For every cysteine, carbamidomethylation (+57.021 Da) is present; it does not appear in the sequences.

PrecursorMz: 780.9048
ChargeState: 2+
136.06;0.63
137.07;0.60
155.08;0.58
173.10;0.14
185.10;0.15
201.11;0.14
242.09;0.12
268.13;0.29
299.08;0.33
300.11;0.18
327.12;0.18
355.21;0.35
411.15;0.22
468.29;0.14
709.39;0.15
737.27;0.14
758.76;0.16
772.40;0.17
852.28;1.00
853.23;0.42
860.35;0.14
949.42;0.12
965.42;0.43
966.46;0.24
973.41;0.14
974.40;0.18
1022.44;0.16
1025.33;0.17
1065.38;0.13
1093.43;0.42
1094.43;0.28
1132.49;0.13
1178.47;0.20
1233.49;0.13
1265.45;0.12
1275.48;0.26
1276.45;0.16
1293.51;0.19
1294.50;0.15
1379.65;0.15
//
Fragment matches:
Y immonium	136.06
y1+	155.08
y2+ or a2+	268.13
y3+	355.21
b3+	411.15
y4+	468.29
y6+	709.39
b5+	737.27
b6+	852.28
b6+ M+1	853.23
b7+	965.42
b7+ M+1	966.46
b8+	1093.43
b8+ M+1	1094.43
y9-H2O+	1132.49
b10-H2O+	1275.48
b10-H2O+ M+1	1276.45
b10+	1293.51
b10+ M+1	1294.50
Candidate: R(+10.01)EDYYDIQLSIK(+8.01)
Est. probability: 99%
Molecular formula: C57[13C]12H107N11[15N]6O23; Error: +0.0 ppm; Protein: Ubiquitin carboxyl-terminal hydrolase 7 (USP7, Q93009); Residues: 344-355; Protein's organism: Homo sapiens; Order not fixed by the main ion series: R1-D3

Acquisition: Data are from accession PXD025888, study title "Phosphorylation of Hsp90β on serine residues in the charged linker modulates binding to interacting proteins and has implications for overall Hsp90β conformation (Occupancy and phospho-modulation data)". The sample under study is from Homo sapiens. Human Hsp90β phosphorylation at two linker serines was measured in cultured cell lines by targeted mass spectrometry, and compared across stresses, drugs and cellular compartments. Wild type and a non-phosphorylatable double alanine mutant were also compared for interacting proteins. The instrument was Orbitrap Fusion. Expect fragment mass errors of up to 0.5 m/z.